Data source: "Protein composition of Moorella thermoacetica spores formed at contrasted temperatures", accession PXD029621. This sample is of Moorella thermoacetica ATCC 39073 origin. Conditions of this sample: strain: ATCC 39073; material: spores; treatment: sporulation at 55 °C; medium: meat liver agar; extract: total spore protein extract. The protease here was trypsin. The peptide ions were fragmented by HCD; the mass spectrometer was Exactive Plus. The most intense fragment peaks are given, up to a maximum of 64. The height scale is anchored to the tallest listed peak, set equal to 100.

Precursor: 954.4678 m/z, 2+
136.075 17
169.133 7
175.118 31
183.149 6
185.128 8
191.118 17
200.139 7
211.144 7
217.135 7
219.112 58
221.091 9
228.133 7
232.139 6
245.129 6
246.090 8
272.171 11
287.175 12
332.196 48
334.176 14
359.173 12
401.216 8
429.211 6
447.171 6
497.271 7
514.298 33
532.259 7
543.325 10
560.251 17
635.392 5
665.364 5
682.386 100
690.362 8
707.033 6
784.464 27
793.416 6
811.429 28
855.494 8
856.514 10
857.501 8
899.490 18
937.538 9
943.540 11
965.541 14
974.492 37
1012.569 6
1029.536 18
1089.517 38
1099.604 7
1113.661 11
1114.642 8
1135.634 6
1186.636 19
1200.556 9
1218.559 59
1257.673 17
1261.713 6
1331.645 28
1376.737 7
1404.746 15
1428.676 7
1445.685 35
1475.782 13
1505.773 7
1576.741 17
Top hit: FALMNLEDYEPAPLER [almost certain, 99%]
Modified residues: none; Calculated mass: 1906.9135 Da; Mass error: +4.0 ppm; Explained intensity: 63%; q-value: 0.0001; Precursor neutral mass: 1906.921 Da
Peak annotations:
- y1, 175.118
- y4, 514.298
- y6, 682.386
- y7, 811.429
- y8, 974.492
- y9, 1089.517
- y10, 1218.559
- y11, 1331.645
- y12, 1445.685
- b2, 219.112
- b3, 332.196
- b6, 690.362
- y4-NH3, 497.271
- y6-NH3, 665.364
- y7-H2O, 793.416
- y10-H2O, 1200.556
- b5-NH3, 560.251
- a2, 191.118
- internal PL-CO, 183.149
- internal AL, 185.128
- internal NL-CO, 200.139
- internal PL, 211.144
- internal LM-CO, 217.135
- internal NL, 228.133
- internal LM, 245.129
- internal MN, 246.090
- internal LMN, 359.173
- imm Y, 136.075